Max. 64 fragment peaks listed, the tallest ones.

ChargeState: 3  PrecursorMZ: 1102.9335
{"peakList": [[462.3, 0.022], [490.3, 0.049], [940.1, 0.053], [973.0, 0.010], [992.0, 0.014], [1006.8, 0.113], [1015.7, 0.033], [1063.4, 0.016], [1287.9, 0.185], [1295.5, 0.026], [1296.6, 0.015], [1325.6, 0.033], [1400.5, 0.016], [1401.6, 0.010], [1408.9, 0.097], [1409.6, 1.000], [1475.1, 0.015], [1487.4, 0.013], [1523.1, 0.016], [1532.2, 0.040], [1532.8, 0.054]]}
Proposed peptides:
* VYAGVPAPTNLVIPPYHFVSDSLIQIGVDPK - 0.90
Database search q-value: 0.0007
Interpreted peaks: 462.3: a(5), 490.3: b(5), 940.1: y(26) 3+, 1006.8: y(18) 2+, 1015.7: y(29) 3+, 1295.5: b(13), 1296.6: b(13) iso1, 1325.6: y(24) 2+, 1409.6: y(26) 2+, 1532.8: b(29) 2+

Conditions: The study's record names Bathymodiolus thermophilus and Bathymodiolus azoricus. The sample: material: gill tissue. Proteolysis was carried out with trypsin. Low-resolution MS/MS; allow 0.5 m/z on fragment masses.